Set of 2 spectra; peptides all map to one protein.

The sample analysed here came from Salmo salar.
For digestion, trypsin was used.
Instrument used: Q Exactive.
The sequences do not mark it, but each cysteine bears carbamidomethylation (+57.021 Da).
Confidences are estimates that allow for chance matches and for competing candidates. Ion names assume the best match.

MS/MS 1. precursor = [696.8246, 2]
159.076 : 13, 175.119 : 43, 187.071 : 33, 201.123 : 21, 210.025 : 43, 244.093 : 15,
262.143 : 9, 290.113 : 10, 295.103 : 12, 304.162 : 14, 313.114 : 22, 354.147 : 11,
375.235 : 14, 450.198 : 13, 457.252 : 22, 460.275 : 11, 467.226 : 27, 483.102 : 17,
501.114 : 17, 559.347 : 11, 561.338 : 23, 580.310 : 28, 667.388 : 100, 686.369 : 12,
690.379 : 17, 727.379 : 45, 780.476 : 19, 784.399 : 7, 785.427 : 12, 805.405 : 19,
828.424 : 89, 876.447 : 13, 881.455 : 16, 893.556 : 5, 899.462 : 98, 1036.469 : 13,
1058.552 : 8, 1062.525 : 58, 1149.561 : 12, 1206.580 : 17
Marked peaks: y1 at 175.119, y2 at 304.162, y3 at 467.226, y4 at 580.310, y5 at 727.379, y6 at 828.424, y7 at 899.462, y8 at 1062.525, y9 at 1149.561, y10 at 1206.580, b2 at 187.071, b3 at 244.093, y3-NH3 at 450.198, y7-H2O at 881.455, b4-H2O at 313.114, a2 at 159.076
Top candidate: ADGSYATFLYER
Reliability: confident, 99%
Other candidates: none found

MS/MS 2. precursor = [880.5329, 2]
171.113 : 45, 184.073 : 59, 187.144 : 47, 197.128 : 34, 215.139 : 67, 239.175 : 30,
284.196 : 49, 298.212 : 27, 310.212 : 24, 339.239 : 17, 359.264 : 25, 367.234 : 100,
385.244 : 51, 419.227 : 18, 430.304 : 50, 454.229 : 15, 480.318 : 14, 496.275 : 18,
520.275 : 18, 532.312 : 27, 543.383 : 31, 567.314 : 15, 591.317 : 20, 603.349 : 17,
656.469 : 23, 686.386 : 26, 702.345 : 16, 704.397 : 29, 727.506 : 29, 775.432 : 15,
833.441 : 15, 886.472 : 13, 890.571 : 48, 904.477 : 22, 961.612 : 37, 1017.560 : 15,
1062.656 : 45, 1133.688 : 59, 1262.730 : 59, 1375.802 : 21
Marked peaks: y3 at 359.264, y4 at 430.304, y5 at 543.383, y6 at 656.469, y7 at 727.506, y8 at 890.571, y9 at 961.612, y10 at 1062.656, y11 at 1133.688, y12 at 1262.730, y13 at 1375.802, b2 at 171.113, b3 at 284.196, b4 at 385.244, b4-H2O at 367.234, b5-H2O at 480.318, internal LT-CO at 187.144, internal LT-H2O at 197.128, internal LT at 215.139, internal ALL at 298.212, internal AYAL at 419.227
Top candidate: GLLTLEATAYALLALVK
Reliability: confident, 99%
Other candidates: none found

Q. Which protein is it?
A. LOW QUALITY PROTEIN: complement C3 (LOC106586139, A0A1S3PMF1).